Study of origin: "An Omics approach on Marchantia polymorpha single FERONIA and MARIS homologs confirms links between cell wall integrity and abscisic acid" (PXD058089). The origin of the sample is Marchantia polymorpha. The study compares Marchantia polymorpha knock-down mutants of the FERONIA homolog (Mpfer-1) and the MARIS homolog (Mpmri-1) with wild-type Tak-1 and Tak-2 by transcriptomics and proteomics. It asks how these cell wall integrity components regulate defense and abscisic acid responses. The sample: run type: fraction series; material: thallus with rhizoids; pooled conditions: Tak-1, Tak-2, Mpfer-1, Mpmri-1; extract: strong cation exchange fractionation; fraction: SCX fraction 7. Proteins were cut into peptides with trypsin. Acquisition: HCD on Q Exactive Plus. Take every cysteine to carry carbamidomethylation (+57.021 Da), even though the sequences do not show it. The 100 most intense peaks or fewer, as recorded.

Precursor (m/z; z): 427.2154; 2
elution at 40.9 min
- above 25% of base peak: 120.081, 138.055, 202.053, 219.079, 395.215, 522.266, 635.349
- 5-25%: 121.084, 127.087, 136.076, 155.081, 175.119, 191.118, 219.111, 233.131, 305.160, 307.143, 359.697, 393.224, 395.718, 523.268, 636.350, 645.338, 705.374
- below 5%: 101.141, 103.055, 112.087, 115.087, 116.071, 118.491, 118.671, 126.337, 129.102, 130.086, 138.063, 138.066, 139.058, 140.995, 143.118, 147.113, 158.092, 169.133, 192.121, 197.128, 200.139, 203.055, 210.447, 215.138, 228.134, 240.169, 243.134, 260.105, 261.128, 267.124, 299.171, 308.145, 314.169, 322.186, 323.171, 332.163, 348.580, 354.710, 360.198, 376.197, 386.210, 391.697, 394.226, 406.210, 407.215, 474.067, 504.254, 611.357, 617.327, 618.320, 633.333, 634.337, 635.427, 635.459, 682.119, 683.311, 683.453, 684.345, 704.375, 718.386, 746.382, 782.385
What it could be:
  AM[+15.9949]LEAFR, probability 99%
Elemental formula: C37H60N10O11S
Precursor mass error: -0.1 ppm
Share of listed intensity explained: 62%
Cleavages seen: 6 of 6
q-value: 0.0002
Measured neutral mass: 852.416 Da
Order not fixed by the main ion series: none
Ions assigned: 635.349 is y5, 120.081 is immonium F, 522.266 is y4, 395.215 is parent-CH4SO 2+, 219.079 is b2, 393.224 is y3, 155.081 is b2-CH4SO, 636.350 is y5 isotope, 175.119 is y1, 359.697 is y6-CH4SO 2+, 191.118 is int. AF-CO, 121.084 is immonium F isotope, 395.718 is parent-CH4SO 2+ isotope, 219.111 is int. AF, 305.160 is y2-NH3, 523.268 is y4 isotope, 233.131 is int. M[+15.9949]L-CO, 504.254 is y4-H2O, 322.186 is y2, 391.697 is y6 2+, 376.197 is y3-NH3, 718.386 is y6-CH4SO, 192.121 is int. AF-CO isotope, 158.092 is y1-NH3, 618.320 is y5-NH3, 314.169 is int. LEA, 261.128 is int. M[+15.9949]L, 243.134 is int. LE, 782.385 is y6, 360.198 is y6-CH4SO 2+ isotope, 332.163 is b3, 215.138 is int. LE-CO, 394.226 is y3 isotope, 112.087 is immonium R-NH3